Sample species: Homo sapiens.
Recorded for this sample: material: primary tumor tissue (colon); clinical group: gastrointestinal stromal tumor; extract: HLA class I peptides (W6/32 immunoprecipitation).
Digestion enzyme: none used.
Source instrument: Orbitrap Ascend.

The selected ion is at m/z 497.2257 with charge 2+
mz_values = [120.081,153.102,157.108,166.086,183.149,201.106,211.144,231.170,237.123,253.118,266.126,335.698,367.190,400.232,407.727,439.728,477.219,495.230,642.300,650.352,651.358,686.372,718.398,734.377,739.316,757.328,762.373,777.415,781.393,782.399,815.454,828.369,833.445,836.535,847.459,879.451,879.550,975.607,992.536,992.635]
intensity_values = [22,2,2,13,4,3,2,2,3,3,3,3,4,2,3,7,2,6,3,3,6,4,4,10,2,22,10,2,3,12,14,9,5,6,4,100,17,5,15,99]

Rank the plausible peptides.
HQASAFDAF
Certainty: almost certain
Other candidates: n/a

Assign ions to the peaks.
immonium F at 120.081, y1 at 166.086, y2 at 237.123, b2 at 266.126, b5-18 at 477.219, b5 at 495.230, b6 at 642.300, b7-18 at 739.316, b7 at 757.328, b8 at 828.369

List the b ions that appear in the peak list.
b2, b5, b6, b7 and b8.